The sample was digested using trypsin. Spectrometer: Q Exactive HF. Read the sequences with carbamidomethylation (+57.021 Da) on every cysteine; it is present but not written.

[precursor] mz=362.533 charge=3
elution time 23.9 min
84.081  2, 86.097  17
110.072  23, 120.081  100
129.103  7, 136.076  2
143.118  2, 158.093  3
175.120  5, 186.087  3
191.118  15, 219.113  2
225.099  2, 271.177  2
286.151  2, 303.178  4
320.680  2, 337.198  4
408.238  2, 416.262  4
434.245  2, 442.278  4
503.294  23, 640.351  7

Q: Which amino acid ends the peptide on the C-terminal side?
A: Arginine, i.e. R.

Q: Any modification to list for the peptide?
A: No.

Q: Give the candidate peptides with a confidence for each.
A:
* FAGGLHSIAGR (firm, 99%)

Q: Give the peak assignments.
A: 175.120 (y1), 303.178 (y3), 416.262 (y4), 503.294 (y5), 640.351 (y6), 320.680 (y6^2), 434.245 (y9^2), 219.113 (b2), 158.093 (y1-NH3), 286.151 (y3-NH3), 191.118 (a2), 186.087 (internal AGG), 225.099 (internal HS), 86.097 (immonium L/I), 110.072 (immonium H), 120.081 (immonium F)

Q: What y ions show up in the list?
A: y1, y3, y4, y5, y6 and y9.

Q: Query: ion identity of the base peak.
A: The peak at m/z 120.081 comes from immonium F, that is, the immonium ion of phenylalanine.

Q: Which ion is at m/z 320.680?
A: The ion observed at m/z 320.680 is y6^2. It represents the last 6 residues (HSIAGR), charge 2+.

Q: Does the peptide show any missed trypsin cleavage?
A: No, none.